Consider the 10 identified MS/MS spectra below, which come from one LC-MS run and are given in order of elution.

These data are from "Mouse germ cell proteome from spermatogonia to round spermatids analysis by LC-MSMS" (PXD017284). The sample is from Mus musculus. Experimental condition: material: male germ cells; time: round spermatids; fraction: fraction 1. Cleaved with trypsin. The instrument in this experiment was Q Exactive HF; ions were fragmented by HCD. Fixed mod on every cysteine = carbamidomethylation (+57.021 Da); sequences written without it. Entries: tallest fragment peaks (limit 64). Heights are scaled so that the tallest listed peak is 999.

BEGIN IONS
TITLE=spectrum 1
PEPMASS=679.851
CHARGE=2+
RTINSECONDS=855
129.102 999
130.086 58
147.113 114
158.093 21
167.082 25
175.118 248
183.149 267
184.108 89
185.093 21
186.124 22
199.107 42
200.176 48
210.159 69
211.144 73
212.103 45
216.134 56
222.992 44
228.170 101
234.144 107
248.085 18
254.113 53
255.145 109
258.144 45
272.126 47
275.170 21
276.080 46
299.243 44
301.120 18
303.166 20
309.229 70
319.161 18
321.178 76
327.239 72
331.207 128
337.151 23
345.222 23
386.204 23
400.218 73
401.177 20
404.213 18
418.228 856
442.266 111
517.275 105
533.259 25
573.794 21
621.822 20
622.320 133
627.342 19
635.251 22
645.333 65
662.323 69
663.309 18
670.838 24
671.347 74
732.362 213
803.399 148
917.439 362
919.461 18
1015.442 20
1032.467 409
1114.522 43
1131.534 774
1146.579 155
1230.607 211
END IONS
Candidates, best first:
  KVVDNASQGEGVR [99%]
Intensity explained: 47%
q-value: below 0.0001
Neutral mass: 1357.687 Da
Marked peaks: 175.118 is y1; 331.207 is y3; 517.275 is y5; 645.333 is y6; 732.362 is y7; 803.399 is y8; 917.439 is y9; 1032.467 is y10; 1131.534 is y11; 1230.607 is y12; 228.170 is b2; 327.239 is b3; 442.266 is b4; 627.342 is b6; 158.093 is y1-NH3; 1015.442 is y10-NH3; 1114.522 is y11-NH3; 210.159 is b2-H2O; 211.144 is b2-NH3; 309.229 is b3-H2O; 200.176 is a2; 299.243 is a3; 670.838 is precursor-H2O²⁺; 671.347 is precursor-NH3²⁺; 401.177 is internal NASQ

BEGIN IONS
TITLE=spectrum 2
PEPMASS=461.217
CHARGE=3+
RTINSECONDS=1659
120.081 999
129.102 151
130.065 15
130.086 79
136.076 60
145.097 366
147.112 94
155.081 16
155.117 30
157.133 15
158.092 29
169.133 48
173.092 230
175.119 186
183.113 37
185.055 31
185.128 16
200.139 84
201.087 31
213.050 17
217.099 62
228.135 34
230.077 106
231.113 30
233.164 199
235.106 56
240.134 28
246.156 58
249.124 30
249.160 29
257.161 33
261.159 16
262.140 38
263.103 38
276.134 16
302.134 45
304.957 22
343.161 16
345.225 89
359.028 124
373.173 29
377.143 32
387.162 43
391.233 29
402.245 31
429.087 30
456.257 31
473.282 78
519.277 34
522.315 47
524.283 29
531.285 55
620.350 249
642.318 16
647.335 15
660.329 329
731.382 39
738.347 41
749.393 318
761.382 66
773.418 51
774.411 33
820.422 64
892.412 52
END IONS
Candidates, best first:
  FDNLMNQKEDK [99%]
Intensity explained: 32%
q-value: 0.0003
Neutral mass: 1380.629 Da
Marked peaks: 147.112 is y1; 262.140 is y2; 519.277 is y4; 647.335 is y5; 761.382 is y6; 892.412 is y7; 263.103 is b2; 377.143 is b3; 129.102 is y1-H2O; 130.086 is y1-NH3; 373.173 is y3-H2O; 235.106 is a2; 343.161 is internal DNL; 120.081 is immonium F

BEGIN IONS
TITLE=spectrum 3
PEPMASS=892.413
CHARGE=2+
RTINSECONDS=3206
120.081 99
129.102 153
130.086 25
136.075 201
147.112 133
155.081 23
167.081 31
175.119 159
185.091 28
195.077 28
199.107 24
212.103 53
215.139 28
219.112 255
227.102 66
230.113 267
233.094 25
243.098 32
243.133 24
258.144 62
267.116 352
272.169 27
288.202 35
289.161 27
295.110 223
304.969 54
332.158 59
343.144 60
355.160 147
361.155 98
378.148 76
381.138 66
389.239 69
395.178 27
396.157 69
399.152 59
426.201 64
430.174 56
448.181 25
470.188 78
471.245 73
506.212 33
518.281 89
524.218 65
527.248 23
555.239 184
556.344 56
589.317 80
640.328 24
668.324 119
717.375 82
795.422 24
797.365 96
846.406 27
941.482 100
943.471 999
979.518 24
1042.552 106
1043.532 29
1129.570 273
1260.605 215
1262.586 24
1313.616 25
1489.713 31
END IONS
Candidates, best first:
  YMTQMSVPEQAELEK [99%]
Intensity explained: 70%
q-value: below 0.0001
Neutral mass: 1782.811 Da
Marked peaks: 147.112 is y1; 389.239 is y3; 518.281 is y4; 589.317 is y5; 717.375 is y6; 943.471 is y8; 1129.570 is y10; 1260.605 is y11; 1489.713 is y13; 295.110 is b2; 396.157 is b3; 524.218 is b4; 129.102 is y1-H2O; 130.086 is y1-NH3; 258.144 is y2-H2O; 378.148 is b3-H2O; 267.116 is a2; 199.107 is internal PE-CO; 212.103 is internal TQ-H2O; 215.139 is internal EL-CO; 227.102 is internal PE; 230.113 is internal TQ; 233.094 is internal MT; 243.133 is internal EL; 343.144 is internal MTQ-H2O; 355.160 is internal PEQ; 361.155 is internal MTQ; 448.181 is internal TQMS; 555.239 is internal PEQAE; 668.324 is internal PEQAEL; 136.075 is immonium Y

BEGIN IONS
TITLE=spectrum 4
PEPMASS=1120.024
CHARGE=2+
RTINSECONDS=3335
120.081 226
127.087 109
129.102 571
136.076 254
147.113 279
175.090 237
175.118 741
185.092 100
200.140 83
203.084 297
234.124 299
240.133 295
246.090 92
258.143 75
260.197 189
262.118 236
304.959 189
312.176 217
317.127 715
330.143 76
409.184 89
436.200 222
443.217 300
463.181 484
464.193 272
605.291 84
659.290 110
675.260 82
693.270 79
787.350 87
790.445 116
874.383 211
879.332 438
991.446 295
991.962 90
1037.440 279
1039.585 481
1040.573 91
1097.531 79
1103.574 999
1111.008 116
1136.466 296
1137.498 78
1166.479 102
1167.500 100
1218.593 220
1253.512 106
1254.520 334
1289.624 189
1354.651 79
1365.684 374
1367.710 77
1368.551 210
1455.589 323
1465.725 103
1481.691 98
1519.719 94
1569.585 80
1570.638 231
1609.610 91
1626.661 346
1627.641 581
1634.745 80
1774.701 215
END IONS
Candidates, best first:
  EKPSYDTEADPSEGLM[Oxidation]NVLK [90%]
Intensity explained: 32%
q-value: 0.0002
Neutral mass: 2238.033 Da
Marked peaks: 147.113 is y1; 260.197 is y2; 790.445 is y7; 1103.574 is y10; 1218.593 is y11; 1289.624 is y12; 1519.719 is y14; 1634.745 is y15; 991.446 is y18²⁺; 258.143 is b2; 605.291 is b5; 1136.466 is b10; 129.102 is y1-H2O; 240.133 is b2-H2O; 1111.008 is precursor-H2O²⁺; 463.181 is internal PSYD; 693.270 is internal PSYDTE; 136.076 is immonium Y

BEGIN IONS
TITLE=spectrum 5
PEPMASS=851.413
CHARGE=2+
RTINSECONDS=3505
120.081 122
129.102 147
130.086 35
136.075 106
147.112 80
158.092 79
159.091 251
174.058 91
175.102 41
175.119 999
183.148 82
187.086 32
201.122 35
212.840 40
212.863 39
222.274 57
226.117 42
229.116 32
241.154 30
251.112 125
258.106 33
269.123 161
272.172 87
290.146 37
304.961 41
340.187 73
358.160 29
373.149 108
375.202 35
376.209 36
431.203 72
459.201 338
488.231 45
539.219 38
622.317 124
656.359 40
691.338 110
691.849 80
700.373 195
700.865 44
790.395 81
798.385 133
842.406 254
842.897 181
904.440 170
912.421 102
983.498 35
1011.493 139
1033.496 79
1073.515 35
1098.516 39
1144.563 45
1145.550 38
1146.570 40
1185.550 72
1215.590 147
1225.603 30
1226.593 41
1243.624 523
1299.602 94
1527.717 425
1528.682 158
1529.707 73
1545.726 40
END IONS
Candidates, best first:
  [Acetyl]-MERPLENVSSNLDR [99%]
Intensity explained: 66%
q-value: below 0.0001
Neutral mass: 1700.811 Da
Marked peaks: 175.119 is y1; 290.146 is y2; 691.338 is y6; 790.395 is y7; 904.440 is y8; 1033.496 is y9; 1146.570 is y10; 1243.624 is y11; 622.317 is y11²⁺; 700.373 is y12²⁺; 174.058 is b1; 459.201 is b3; 798.385 is b6; 912.421 is b7; 1011.493 is b8; 1098.516 is b9; 1185.550 is b10; 1299.602 is b11; 1527.717 is b13; 158.092 is y1-NH3; 1225.603 is y11-H2O; 1226.593 is y11-NH3; 691.849 is y12-NH3²⁺; 539.219 is b4-NH3; 431.203 is a3; 983.498 is a8; 842.406 is precursor-H2O²⁺; 842.897 is precursor-NH3²⁺; 201.122 is internal LD-CO; 229.116 is internal LD; 340.187 is internal PLE

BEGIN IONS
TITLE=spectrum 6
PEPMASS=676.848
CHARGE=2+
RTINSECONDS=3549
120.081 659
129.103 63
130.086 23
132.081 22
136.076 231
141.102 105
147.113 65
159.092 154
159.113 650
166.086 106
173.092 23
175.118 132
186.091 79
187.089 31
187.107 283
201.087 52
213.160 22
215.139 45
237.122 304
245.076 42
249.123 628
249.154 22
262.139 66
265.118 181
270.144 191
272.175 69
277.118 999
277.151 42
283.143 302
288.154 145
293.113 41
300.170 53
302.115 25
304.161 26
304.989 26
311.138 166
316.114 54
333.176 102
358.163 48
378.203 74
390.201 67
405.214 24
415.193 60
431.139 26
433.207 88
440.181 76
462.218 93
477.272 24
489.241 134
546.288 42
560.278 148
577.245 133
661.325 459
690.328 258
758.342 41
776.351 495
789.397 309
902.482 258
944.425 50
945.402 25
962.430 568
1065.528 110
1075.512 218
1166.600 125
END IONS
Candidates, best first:
  SVTYLVLDEADK [99%]
Intensity explained: 33%
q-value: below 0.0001
Neutral mass: 1351.681 Da
Marked peaks: 147.113 is y1; 262.139 is y2; 333.176 is y3; 462.218 is y4; 577.245 is y5; 690.328 is y6; 789.397 is y7; 902.482 is y8; 1166.600 is y10; 187.107 is b2; 288.154 is b3; 129.103 is y1-H2O; 130.086 is y1-NH3; 270.144 is b3-H2O; 433.207 is b4-H2O; 546.288 is b5-H2O; 159.113 is a2; 316.114 is internal DEA; 358.163 is internal LDE; 378.203 is internal TYL; 431.139 is internal DEAD; 477.272 is internal VTYL; 136.076 is immonium Y
Probably mixed in: FEIWDTAGQER [z=2] - 175.118 is y1; 277.118 is b2; 304.161 is y2; 390.201 is b3; 489.241 is y4; 560.278 is y5; 661.325 is y6; 776.351 is y7; 962.430 is y8; 1075.512 is y9

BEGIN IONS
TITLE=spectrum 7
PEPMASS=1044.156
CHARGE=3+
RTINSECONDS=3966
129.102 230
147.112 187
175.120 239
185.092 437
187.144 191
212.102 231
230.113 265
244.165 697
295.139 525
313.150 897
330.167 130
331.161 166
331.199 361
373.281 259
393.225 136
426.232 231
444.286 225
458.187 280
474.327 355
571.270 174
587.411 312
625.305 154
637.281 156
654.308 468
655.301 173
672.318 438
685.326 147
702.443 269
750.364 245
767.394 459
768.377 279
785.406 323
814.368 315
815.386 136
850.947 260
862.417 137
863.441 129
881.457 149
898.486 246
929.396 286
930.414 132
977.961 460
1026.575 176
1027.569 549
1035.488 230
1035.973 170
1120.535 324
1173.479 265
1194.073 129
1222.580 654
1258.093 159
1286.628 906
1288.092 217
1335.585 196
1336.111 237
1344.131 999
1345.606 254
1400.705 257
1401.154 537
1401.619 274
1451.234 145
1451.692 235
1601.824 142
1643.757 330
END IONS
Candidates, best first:
  GATTIDGAGFGIDRPAELSKEDDEYEAFR [99%]
Intensity explained: 36%
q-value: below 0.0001
Neutral mass: 3129.446 Da
Marked peaks: 175.120 is y1; 393.225 is y3; 685.326 is y5; 814.368 is y6; 929.396 is y7; 1173.479 is y9; 977.961 is y16²⁺; 1035.488 is y17²⁺; 1120.535 is y19²⁺; 1194.073 is y20²⁺; 1222.580 is y21²⁺; 1258.093 is y22²⁺; 1344.131 is y24²⁺; 230.113 is b3; 331.161 is b4; 815.386 is b17²⁺; 1335.585 is y24-NH3²⁺; 212.102 is b3-H2O; 313.150 is b4-H2O; 426.232 is b5-H2O; 930.414 is b11-H2O; 863.441 is b18-NH3²⁺; 330.167 is internal TID

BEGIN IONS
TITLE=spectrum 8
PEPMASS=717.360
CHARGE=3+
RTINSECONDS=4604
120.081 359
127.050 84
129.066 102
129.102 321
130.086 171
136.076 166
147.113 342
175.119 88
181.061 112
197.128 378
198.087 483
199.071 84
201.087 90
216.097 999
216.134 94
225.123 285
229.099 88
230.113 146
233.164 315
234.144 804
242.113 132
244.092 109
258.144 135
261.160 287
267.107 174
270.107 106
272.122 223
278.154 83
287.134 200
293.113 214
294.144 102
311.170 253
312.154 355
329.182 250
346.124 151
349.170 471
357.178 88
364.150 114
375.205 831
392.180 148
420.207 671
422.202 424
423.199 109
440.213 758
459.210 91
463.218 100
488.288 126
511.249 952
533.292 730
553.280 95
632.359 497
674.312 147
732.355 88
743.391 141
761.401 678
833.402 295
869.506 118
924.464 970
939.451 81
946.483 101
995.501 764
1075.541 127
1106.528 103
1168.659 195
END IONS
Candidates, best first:
  LFLNETQTQEITEDIPMK [99%]
Intensity explained: 19%
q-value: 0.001
Neutral mass: 2149.058 Da
Marked peaks: 147.113 is y1; 278.154 is y2; 375.205 is y3; 732.355 is y6; 833.402 is y7; 946.483 is y8; 261.160 is b2; 488.288 is b4; 1075.541 is b9; 129.102 is y1-H2O; 130.086 is y1-NH3; 233.164 is a2; 120.081 is immonium F

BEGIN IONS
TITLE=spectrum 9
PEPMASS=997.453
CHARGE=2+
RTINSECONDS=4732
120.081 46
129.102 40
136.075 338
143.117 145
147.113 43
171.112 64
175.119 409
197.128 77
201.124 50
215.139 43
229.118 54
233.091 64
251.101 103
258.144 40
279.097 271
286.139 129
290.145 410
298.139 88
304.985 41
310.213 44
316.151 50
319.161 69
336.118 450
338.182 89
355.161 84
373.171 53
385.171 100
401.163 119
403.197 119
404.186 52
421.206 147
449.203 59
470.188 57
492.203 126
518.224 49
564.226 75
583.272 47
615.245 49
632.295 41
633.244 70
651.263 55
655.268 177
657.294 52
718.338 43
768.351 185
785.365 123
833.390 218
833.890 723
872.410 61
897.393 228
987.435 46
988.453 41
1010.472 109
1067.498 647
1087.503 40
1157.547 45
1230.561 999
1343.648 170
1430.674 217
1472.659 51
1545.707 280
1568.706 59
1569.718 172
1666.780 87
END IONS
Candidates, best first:
  YDGIDSIYGLELYSDDR [99%]
Intensity explained: 68%
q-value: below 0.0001
Neutral mass: 1992.891 Da
Marked peaks: 175.119 is y1; 290.145 is y2; 492.203 is y4; 655.268 is y5; 768.351 is y6; 897.393 is y7; 1010.472 is y8; 1067.498 is y9; 1230.561 is y10; 1343.648 is y11; 1430.674 is y12; 1545.707 is y13; 279.097 is b2; 336.118 is b3; 449.203 is b4; 564.226 is b5; 651.263 is b6; 633.244 is b6-H2O; 251.101 is a2; 421.206 is a4; 988.453 is precursor-H2O²⁺; 143.117 is internal GI-CO; 171.112 is internal GI; 201.124 is internal SI; 229.118 is internal ID; 286.139 is internal DGI; 298.139 is internal IDS-H2O; 316.151 is internal IDS; 373.171 is internal GIDS; 401.163 is internal DGID; 136.075 is immonium Y

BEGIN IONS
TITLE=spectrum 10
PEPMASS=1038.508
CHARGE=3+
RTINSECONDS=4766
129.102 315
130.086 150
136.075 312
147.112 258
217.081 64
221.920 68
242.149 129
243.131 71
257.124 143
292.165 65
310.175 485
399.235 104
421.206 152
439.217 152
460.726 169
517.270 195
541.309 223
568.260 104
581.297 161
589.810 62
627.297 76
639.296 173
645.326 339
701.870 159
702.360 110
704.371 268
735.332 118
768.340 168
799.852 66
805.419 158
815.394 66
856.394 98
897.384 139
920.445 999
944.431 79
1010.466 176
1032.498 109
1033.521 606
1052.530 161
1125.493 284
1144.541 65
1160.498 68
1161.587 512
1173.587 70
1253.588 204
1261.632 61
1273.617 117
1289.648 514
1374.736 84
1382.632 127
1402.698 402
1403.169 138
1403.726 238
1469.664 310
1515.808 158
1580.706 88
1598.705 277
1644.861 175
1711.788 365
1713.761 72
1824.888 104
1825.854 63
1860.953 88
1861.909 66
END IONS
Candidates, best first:
  RLEAAYTDLQQILESEKDLEEAEEYK [99%]
Intensity explained: 85%
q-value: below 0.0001
Neutral mass: 3112.502 Da
Marked peaks: 147.112 is y1; 310.175 is y2; 439.217 is y3; 568.260 is y4; 639.296 is y5; 768.340 is y6; 897.384 is y7; 1010.466 is y8; 1125.493 is y9; 1253.588 is y10; 627.297 is y10²⁺; 1382.632 is y11; 1469.664 is y12; 735.332 is y12²⁺; 1598.705 is y13; 799.852 is y13²⁺; 1711.788 is y14; 856.394 is y14²⁺; 1824.888 is y15; 399.235 is b3; 541.309 is b5; 704.371 is b6; 805.419 is b7; 920.445 is b8; 460.726 is b8²⁺; 1033.521 is b9; 517.270 is b9²⁺; 1161.587 is b10; 581.297 is b10²⁺; 1289.648 is b11; 645.326 is b11²⁺; 701.870 is b12²⁺; 1515.808 is b13; 1644.861 is b14; 1052.530 is b18²⁺; 1173.587 is b20²⁺; 129.102 is y1-H2O; 130.086 is y1-NH3; 292.165 is y2-H2O; 421.206 is y3-H2O; 1580.706 is y13-H2O; 1032.498 is precursor-H2O³⁺; 217.081 is internal TD; 242.149 is internal LQ; 243.131 is internal LE; 257.124 is internal QQ; 136.075 is immonium Y